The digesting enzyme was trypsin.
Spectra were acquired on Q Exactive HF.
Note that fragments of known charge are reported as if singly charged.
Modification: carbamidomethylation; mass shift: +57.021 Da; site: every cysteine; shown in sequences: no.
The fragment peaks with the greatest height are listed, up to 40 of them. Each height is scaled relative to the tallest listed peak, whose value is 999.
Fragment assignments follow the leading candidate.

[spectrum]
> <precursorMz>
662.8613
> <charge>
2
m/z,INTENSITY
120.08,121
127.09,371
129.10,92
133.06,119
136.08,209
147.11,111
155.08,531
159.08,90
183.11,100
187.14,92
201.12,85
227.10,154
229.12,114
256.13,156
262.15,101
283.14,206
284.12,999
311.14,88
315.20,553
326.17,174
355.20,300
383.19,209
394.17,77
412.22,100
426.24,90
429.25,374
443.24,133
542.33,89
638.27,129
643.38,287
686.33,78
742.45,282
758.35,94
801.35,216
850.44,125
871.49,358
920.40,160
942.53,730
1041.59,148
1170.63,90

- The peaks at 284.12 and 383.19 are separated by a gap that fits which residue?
  Gap 99.07: valine (V), residue mass 99.07.

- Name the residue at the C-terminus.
  Residue: lysine (K).

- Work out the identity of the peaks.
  [(127.09, "a2"), (129.10, "y1-H2O"), (147.11, "y1"), (155.08, "b2"), (201.12, "y2-NH3"), (227.10, "internal PE"), (229.12, "internal EV"), (256.13, "a3"), (284.12, "b3"), (315.20, "y3"), (326.17, "internal PEV"), (355.20, "a4"), (383.19, "b4"), (412.22, "y4-NH3"), (426.24, "internal TINP"), (429.25, "y4"), (542.33, "y5"), (643.38, "y6"), (742.45, "y7"), (871.49, "y8"), (942.53, "y9"), (1041.59, "y10"), (1170.63, "y11")]

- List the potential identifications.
  GPEVAEVTINPAK [99%]

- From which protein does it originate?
  Elongation factor 1-beta (SMACR_07431, A0A8S8ZQ80), residues 82 to 94.

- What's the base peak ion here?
  The peak at m/z 284.12 is b3: the first 3 residues (GPE), charge 1+.

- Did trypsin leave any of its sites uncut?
  Zero missed sites.